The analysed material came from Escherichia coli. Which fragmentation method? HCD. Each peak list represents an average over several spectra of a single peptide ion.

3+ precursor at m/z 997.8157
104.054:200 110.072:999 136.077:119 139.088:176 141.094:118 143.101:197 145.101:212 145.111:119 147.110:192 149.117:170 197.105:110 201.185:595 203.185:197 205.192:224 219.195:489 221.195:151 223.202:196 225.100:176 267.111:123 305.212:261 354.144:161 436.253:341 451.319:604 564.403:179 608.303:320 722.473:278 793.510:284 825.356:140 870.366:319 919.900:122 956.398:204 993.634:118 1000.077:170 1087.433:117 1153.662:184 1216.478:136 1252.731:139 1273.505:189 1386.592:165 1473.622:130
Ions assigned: 451.32 is y1, 564.40 is y2, 722.47 is y4, 793.51 is y5, 993.63 is y7, 1153.66 is y8, 1252.73 is y9, 436.25 is b1, 608.30 is b3, 825.36 is b5, 956.40 is b6, 1087.43 is b7, 1216.48 is b8, 1273.51 is b9, 1386.59 is b10, 1473.62 is b11, 870.37 is b13++, 919.90 is b14++, 197.11 is internal SH-CO, 225.10 is internal SH, 267.11 is internal HE, 354.14 is internal SHE, 104.05 is immonium M, 110.07 is immonium H, 305.21 is cleaved tag
Sequence: [+304.2054]-MGDGC[+57.0215]MMEGISHEVC[+57.0215]SLAGTLK[+304.2054]
How sure: firm
Mods: an iTRAQ 8-plex tag on the N-terminus, carbamidomethylation on C5, carbamidomethylation on C15 and an iTRAQ 8-plex tag on K22
Monoisotopic mass: 2990.4254 Da
Residues whose order the peaks leave open: G2-D3, G4-C5, H12-E13, S16-L17, G19-T20